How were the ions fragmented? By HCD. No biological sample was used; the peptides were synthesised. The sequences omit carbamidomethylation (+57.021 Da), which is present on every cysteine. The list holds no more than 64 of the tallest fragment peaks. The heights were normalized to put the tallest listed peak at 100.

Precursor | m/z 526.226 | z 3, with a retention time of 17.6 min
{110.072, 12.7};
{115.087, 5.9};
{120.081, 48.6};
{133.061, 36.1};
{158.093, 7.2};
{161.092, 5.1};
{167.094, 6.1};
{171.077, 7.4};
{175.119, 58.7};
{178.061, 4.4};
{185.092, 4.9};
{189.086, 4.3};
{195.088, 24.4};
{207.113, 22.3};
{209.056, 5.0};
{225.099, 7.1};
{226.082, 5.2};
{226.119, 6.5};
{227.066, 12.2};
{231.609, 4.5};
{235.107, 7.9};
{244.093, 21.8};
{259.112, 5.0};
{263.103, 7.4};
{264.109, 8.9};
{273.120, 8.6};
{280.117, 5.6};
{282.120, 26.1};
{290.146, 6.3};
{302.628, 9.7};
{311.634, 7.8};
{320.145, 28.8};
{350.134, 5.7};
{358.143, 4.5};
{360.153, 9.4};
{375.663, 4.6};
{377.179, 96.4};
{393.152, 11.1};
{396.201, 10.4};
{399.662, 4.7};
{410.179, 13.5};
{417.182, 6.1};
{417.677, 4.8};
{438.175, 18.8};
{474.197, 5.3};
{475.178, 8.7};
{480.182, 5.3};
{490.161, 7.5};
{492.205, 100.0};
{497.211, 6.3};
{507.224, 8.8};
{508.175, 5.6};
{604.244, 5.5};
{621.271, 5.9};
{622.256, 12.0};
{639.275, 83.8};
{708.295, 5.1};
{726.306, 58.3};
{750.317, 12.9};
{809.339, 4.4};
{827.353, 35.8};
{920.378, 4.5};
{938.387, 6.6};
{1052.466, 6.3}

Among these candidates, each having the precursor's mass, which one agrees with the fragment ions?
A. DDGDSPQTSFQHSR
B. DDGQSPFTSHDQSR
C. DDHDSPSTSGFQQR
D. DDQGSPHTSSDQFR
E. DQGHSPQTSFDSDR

DQGHSPQTSFDSDR, choice E.

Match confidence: 99%
What each peak is: 492.205 (y4) | 377.179 (y3) | 639.275 (y5) | 175.119 (y1) | 726.306 (y6) | 120.081 (imm(F)) | 827.353 (y7) | 282.120 (internal GHS) | 195.088 (internal GH) | 207.113 (internal SF-CO) | 244.093 (b2) | 438.175 (b4) | 410.179 (a4) | 750.317 (b7) | 110.072 (imm(H)) | 227.066 (b2-NH3) | 622.256 (b6) | 302.628 (b6-H2O 2+) | 360.153 (y3-NH3) | 264.109 (internal GHS-H2O) | 475.178 (y4-NH3) | 273.120 (a3) | 235.107 (internal SF) | 311.634 (b6 2+) | 171.077 (internal TS-H2O) | 263.103 (b5 2+) | 158.093 (y1-NH3) | 225.099 (internal HS) | 226.119 (internal PQ) | 290.146 (y2) | 1052.466 (y9) | 417.182 (b8-H2O 2+) | 167.094 (internal GH-CO) | 350.134 (internal SFD) | 508.175 (b5-NH3) | 604.244 (b6-H2O) | 474.197 (y4-H2O) | 226.082 (b2-H2O) | 708.295 (y6-H2O) | 161.092 (internal TS-CO) | 185.092 (internal SP) | 417.677 (b8-NH3 2+) | 375.663 (b7 2+) | 920.378 (b9-H2O) | 809.339 (y7-H2O) | 189.086 (internal TS)